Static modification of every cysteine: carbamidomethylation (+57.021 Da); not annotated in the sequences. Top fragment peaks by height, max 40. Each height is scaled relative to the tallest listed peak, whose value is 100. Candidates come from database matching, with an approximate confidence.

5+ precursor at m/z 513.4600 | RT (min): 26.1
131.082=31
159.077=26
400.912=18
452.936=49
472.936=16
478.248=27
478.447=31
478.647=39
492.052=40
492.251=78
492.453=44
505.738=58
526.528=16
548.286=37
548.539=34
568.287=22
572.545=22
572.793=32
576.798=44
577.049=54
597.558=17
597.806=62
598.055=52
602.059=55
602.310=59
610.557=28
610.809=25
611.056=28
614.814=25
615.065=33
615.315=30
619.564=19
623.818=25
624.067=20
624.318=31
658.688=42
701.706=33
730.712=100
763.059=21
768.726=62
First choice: ASTNSETNRGESEKKRNLGELSR (probable, 90%)
Molecular formula: C101H175N37O41 | Precursor mass error: -4.3 ppm | Source protein: Myelin basic protein (MBP, P02686) | Position in protein: 15-37 | Observed mass: 2562.264 Da | Order taken from the database: A1-S2, T7-E11, S12-E13, K14-R23
Assigned peaks:
131.082	a2
159.077	b2
400.912	y10^3
472.936	y12^3
658.688	y17^3
701.706	y18^3
730.712	y19^3
768.726	y20^3

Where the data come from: Biological source: Homo sapiens. The protease used was trypsin. The spectra were recorded with HCD fragmentation.